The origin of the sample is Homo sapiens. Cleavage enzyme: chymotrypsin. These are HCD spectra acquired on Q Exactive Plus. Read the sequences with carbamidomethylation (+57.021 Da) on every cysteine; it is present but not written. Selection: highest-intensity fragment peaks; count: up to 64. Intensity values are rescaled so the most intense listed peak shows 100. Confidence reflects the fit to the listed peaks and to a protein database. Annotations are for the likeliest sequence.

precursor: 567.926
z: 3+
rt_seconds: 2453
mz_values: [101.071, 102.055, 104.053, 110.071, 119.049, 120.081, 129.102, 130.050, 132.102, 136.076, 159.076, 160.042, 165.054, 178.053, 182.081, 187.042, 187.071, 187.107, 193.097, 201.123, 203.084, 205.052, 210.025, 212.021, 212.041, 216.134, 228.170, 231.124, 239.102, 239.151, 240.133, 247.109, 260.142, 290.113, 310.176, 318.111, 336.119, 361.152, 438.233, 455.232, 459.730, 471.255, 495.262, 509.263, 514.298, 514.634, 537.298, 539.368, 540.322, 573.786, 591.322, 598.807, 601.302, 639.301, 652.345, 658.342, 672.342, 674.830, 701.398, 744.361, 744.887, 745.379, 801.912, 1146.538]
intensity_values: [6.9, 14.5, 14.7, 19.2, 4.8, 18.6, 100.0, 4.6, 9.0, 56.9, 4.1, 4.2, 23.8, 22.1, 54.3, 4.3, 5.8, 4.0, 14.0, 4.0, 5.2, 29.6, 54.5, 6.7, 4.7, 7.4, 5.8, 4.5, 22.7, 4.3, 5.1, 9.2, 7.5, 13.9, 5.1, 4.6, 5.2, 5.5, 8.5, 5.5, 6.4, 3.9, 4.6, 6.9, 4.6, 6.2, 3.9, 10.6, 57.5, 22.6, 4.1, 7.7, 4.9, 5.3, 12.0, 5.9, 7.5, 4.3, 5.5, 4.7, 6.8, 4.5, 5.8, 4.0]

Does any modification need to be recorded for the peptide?
Yep: oxidation on M9.

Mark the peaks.
182.08 (y1 +Y) | 239.10 (y2 +G) | 260.14 (b2 +MK) | 459.73 (b9^2) | 509.26 (b10^2 +V) | 573.79 (b11^2 +E) | 639.30 (b12^2 +M) | 674.83 (b13^2 +A) | 336.12 (y3-H2O) | 318.11 (int MAD) | 102.06 (immonium E) | 104.05 (immonium M) | 136.08 (immonium Y)

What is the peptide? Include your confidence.
MKSKPGAAM[Oxidation]VEMADGY
Reliability: probable, 90%
Also possible: M[Oxidation]KSKPGAAMVEMADGY - unlikely, 5%